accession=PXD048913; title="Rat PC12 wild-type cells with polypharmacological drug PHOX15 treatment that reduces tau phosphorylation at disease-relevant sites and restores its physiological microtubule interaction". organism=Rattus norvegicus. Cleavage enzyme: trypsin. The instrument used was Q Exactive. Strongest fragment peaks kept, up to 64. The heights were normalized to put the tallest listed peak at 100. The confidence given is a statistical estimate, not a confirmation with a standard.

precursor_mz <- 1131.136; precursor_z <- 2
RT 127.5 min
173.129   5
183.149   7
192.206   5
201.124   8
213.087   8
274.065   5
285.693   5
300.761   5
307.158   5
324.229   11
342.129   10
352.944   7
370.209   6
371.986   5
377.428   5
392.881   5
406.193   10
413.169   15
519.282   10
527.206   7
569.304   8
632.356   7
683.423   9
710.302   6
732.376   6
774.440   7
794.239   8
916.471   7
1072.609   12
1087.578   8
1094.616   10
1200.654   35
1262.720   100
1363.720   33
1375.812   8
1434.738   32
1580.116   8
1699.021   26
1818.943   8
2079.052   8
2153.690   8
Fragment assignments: 324.229 (PLL internal), 683.423 (y6), 1094.616 (y10), 1262.720 (y12), 1375.812 (y13), 1699.021 (y16)
Best match: EFQASPLLLPAPSQVPQLLGR (90%)
Modified residues: none; Molecular formula: C104H169N27O29; Calculated mass: 2260.2580 Da; Bonds covered: 5 of 20; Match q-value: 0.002; Species: Rattus norvegicus
Likely interfering peptide: SINPDEAVAYGAAVQAAILSGDK (2+, m/z 1130.57): 201.124 (b2), 406.193 (y4), 632.356 (y6), 774.440 (y8), 1200.654 (y13), 1363.720 (y14)